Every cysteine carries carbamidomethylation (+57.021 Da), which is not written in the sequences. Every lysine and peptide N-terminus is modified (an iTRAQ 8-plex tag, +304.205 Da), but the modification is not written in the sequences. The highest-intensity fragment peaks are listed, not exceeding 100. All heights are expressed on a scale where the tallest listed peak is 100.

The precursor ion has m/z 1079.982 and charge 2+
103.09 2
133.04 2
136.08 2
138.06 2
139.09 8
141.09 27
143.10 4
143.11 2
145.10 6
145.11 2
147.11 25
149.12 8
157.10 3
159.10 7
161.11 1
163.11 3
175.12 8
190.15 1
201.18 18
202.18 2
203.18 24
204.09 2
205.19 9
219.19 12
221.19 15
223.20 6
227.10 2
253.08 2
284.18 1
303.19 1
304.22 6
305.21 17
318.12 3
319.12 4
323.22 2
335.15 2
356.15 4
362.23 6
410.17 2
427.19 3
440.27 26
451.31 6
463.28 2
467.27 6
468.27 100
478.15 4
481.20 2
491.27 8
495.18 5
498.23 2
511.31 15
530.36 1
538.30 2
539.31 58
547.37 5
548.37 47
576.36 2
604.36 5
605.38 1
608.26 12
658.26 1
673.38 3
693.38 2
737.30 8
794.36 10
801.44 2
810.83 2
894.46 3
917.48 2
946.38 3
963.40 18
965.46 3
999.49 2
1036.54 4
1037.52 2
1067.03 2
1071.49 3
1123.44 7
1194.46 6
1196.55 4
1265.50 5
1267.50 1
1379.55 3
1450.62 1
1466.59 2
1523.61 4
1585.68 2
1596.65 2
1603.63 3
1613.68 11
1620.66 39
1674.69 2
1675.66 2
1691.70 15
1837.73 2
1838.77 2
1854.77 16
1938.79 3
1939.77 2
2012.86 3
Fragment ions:
175.12	y1
335.15	y2
495.18	y3
608.26	y4
737.30	y5
963.40	y7
1123.44	y8
1194.46	y9
1265.50	y10
1379.55	y11
1466.59	y12
1523.61	y13
1620.66	y14
810.83	y14++
1691.70	y15
468.27	b1
539.31	b2
693.38	b4
894.46	b6
1036.54	b8
1196.55	b9
318.12	y2-NH3
478.15	y3-NH3
946.38	y7-NH3
1603.63	y14-NH3
1674.69	y15-NH3
440.27	a1
511.31	a2
1071.49	precursor-NH3++
227.10	int PE
356.15	int PEE
427.19	int PGSNA
498.23	int PGSNAA
133.04	imm. C(cam)
136.08	imm. Y
Sequences that fit:
#1 YAPGSNAACPEELCCR (99%)
Mods: only the fixed ones
Elemental formula: C81[13C]7H139N26[15N]O30S3
Monoisotopic mass: 2157.9548 Da
Explained intensity: 50%
From protein: Putative sphingomyelin phosphodiesterase isoform X2 (C7M84_017134, A0A423SLB5)
Protein's organism: Penaeus vannamei
Precursor neutral mass: 2157.949 Da

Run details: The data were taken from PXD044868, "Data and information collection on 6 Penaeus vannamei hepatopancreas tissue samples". The biological source of the sample is Penaeus vannamei. The sample: material: hepatopancreas; treatment: white spot syndrome virus infection; time: 12 h post infection. The peptides come from proteins digested with trypsin. Source instrument: Q Exactive HF.